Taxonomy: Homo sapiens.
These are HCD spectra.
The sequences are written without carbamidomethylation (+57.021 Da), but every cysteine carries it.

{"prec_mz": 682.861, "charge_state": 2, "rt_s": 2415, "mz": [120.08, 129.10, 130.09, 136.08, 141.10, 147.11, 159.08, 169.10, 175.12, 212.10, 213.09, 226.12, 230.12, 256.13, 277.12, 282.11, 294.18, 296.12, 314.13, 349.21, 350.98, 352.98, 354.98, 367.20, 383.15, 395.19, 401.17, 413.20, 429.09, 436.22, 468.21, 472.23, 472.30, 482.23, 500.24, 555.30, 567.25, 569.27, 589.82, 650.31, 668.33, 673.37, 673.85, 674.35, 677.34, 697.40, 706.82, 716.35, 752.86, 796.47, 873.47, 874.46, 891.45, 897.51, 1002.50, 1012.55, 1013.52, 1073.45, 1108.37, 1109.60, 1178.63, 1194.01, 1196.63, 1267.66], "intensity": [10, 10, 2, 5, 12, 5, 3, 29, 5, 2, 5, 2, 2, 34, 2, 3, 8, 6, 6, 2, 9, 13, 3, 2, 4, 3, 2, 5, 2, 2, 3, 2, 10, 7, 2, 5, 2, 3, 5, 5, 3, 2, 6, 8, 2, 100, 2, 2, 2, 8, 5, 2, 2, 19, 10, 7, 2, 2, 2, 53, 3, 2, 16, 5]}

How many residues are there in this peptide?
Length: 13 residues.

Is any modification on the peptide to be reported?
Negative.

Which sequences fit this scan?
PASPDTVPQPSLR - very high

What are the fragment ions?
141.10	a2
159.08	int AS
169.10	b2
175.12	y1
213.09	int PD
226.12	int PQ
256.13	b3
296.12	int PDT-H2O
314.13	int PDT
349.21	y6++
401.17	int SPDT
413.20	int PDTV
468.21	b5
472.30	y4
555.30	y10++
569.27	b6
589.82	y11-H2O++
650.31	b7-H2O
668.33	b7
673.85	precursor-H2O++
674.35	precursor-NH3++
697.40	y6
796.47	y7
897.51	y8
1012.55	y9
1109.60	y10
1178.63	y11-H2O
1196.63	y11
1267.66	y12

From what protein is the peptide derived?
Protein Jade-3 (JADE3, Q92613), residues 83 to 95.